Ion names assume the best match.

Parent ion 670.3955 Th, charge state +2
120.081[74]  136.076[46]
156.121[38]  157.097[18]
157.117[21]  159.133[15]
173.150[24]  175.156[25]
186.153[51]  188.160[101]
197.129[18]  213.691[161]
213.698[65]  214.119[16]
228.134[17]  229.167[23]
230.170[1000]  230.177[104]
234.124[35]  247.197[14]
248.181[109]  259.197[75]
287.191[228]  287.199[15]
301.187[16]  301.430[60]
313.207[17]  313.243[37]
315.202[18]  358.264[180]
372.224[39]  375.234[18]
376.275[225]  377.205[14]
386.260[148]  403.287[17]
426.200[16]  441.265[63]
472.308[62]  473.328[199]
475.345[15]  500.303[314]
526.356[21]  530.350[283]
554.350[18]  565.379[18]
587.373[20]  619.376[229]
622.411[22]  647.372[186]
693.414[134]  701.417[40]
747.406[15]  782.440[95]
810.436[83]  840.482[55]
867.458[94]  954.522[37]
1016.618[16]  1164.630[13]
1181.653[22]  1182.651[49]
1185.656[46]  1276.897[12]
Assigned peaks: y(1) (376.275), y(2) (473.328), y(3) (530.350), y(4) (693.414), y(5) (840.482), y(6) (954.522), b(1) (287.191), b(2) (386.260), b(3) (500.303), b(4) (647.372), b(5) (810.436), b(6) (867.458), a(1) (259.197), a(2) (358.264), a(3) (472.308), a(4) (619.376), a(5) (782.440), int VN (214.119), F immonium (120.081), Y immonium (136.076), intact tag (230.170)
Putative IDs:
- (+229.16)-GVNFYGPK(+229.16) [99%]
Error: +4.7 ppm
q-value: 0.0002
Protein match: DDB1- and CUL4-associated factor 8 (Dcaf8, Q8N7N5)
Species: Mus musculus

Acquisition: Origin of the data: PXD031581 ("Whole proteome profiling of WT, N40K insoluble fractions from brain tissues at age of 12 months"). Sample species: Mus musculus. Digestion of the proteins employed trypsin. MS2 spectra: HCD, acquired on Q Exactive HF.